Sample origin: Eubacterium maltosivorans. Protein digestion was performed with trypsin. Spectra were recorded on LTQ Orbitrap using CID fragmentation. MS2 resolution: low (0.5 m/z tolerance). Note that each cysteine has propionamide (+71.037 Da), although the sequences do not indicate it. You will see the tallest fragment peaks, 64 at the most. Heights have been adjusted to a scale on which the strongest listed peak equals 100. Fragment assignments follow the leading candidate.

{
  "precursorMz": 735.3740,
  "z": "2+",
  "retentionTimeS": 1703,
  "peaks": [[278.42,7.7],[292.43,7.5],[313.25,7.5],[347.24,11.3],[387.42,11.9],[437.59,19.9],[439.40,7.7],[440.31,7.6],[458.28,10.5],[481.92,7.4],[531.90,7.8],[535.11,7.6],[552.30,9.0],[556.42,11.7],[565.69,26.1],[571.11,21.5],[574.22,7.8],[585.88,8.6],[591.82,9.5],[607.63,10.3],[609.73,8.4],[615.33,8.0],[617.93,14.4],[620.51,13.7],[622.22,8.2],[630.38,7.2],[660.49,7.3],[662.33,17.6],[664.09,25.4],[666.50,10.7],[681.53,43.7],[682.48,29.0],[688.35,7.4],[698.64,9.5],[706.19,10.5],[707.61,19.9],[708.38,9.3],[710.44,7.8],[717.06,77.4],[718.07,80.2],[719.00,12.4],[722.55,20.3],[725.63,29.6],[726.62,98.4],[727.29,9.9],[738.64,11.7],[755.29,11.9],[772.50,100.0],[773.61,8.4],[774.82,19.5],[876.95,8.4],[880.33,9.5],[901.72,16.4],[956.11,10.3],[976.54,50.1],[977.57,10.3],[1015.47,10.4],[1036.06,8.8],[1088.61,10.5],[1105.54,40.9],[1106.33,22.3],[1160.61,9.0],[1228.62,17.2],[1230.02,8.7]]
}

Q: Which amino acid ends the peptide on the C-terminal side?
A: That is arginine (R).

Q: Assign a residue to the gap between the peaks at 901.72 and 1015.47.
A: With a residue mass of 114.04, asparagine (N) matches the gap of 113.75.

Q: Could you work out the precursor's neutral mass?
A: The calculation (m/z − 1.00728) × 2 returns 1468.733 Da.

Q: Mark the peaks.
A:
347.24  y3 +GDR
574.22  y5 +NL
772.50  y7 +PT
901.72  y8 +E
1015.47  y9 +N
565.69  y10++ +N
1228.62  y11 +V
552.30  b5-NH3
1105.54  b10-H2O
313.25  a3
556.42  y5-H2O or y10-H2O++
726.62  precursor-H2O++
773.61  y7 isotope

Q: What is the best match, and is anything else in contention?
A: QIVNNEPTNLGDR
Probability correct: 99%

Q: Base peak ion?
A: m/z: 772.50 | Ion: y7 | Description: the last 7 residues (PTNLGDR), charge 1+

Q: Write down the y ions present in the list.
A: y3, y5, y7, y8, y9, y10 and y11.